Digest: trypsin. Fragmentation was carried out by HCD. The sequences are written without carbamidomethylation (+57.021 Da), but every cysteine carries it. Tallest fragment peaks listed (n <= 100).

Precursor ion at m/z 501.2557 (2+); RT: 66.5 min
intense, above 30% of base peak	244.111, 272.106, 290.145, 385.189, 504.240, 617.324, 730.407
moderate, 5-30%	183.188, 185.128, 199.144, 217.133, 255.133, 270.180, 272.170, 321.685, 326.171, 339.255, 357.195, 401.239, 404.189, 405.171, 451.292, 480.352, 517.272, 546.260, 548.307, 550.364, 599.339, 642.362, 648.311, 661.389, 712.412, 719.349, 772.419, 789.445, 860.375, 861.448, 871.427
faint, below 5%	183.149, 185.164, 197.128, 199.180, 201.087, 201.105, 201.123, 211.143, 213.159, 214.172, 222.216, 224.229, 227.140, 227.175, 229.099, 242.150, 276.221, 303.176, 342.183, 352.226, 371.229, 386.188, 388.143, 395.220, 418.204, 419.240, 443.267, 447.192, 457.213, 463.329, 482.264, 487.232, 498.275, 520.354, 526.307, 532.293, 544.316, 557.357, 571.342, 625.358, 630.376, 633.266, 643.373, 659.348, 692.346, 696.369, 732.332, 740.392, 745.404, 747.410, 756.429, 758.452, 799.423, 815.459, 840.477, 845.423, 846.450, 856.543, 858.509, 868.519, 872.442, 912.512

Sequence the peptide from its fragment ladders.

The precursor has m/z 501.2557 and charge 2+, which gives a neutral mass of 1000.497 Da.

We read the y series from the C-terminus, starting from water plus a proton (19.018):
y2 290.145: +271.127 = a gap consistent with D + R
y3 405.171: +115.026 = D
y4 504.240: +99.069 = V
y5 617.324: +113.084 = L/I
y6 730.407: +113.083 = L/I
y7 861.448: +131.041 = M
The whole peptide (MH+) lies 140.06 above the last y ion, matching P with the terminal +43.01

b ladder, read from the N-terminal end, beginning with a proton (1.007):
b(n) 272.106: +271.099 = a stretch that the mass alone does not identify
b(n) 385.189: +113.083 = L/I
b(n) 498.275: +113.086 = L/I

Together the steps give [Carbamyl]-PMLLVD[271.127], with each open stretch written as its mass. Leu and Ile weigh the same, so both are written L.

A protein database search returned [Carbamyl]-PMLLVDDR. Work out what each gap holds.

DR accounts for the 271.127 gap (calc. 271.128).
Whole peptide: calculated 1000.501 Da, measured 1000.497.

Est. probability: 0.99
Peak labels:
internal LV-CO	185.164
internal LL-CO	199.180
internal LV	213.159
internal LL	227.175
a2	244.111
b2	272.106
y2	290.145
a3	357.195
b3	385.189
y3-NH3	388.143
y3	405.171
b4	498.275
y4	504.240
y5	617.324
y6	730.407
y7	861.448